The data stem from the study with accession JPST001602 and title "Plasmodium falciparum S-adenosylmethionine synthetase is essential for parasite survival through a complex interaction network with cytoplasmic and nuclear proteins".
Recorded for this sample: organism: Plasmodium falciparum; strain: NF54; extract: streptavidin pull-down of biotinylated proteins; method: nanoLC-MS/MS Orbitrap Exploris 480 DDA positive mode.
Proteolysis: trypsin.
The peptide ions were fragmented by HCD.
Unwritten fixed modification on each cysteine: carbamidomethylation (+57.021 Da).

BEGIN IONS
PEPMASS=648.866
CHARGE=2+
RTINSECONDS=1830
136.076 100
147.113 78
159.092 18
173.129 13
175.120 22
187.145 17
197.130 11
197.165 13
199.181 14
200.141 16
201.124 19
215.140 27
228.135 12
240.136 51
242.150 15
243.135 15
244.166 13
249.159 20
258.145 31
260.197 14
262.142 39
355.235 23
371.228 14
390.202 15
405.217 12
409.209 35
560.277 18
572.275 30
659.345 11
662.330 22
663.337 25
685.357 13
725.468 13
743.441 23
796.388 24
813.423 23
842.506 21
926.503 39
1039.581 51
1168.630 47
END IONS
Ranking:
  KEIIQLYFDK (confidence 99%)
Formula: C62H97N13O17
Intensity explained: 67%
Backbone bonds with an ion: 9 of 9
Precursor neutral mass: 1295.717 Da
Annotated peaks:
immonium Y	136.076
y1+	147.113
internal-EI-CO	215.140
b2-H2O+	240.136
internal-IQ	242.150
internal-EI	243.135
b2+	258.145
y2+	262.142
internal-IIQ	355.235
b3+	371.228
internal-QLY	405.217
y3+	409.209
y4+	572.275
y5+	685.357
b6+	725.468
y6-NH3+	796.388
y6+	813.423
y7+	926.503
y8+	1039.581
y9+	1168.630